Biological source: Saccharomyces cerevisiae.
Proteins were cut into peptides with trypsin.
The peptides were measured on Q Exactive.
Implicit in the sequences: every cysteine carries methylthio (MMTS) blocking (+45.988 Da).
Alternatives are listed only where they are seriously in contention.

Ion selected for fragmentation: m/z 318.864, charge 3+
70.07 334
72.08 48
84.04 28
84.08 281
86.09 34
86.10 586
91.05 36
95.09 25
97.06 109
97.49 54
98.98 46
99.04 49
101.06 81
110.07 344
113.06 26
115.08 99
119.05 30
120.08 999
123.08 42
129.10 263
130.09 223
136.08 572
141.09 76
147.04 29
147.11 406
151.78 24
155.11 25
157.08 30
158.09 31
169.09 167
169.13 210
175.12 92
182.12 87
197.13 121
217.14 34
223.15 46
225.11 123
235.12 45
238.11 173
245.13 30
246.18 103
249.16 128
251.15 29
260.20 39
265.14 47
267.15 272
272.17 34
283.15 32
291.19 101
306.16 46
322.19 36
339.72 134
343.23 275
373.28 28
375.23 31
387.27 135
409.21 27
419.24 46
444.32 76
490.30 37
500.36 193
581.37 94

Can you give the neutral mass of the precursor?
Neutral mass: 953.570 Da; formula: (m/z − 1.00728) × 3.

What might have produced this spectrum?
YLPHAILK (prob. 99%)

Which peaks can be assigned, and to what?
70.07 = Imm-P, 84.08 = Imm-K-NH3, 86.10 = Imm-L/I, 110.07 = Imm-H, 129.10 = y1-H2O, 130.09 = y1-NH3, 136.08 = Imm-Y, 147.11 = y1, 249.16 = a2, 260.20 = y2, 291.19 = y5++, 306.16 = int. PHA, 322.19 = int. HAI, 339.72 = y6++, 373.28 = y3, 419.24 = int. LPHA, 444.32 = y4, 581.37 = y5

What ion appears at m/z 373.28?
The peak at m/z 373.28 comes from y3, that is, the last 3 residues (ILK), charge 1+.

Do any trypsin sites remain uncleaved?
There are none.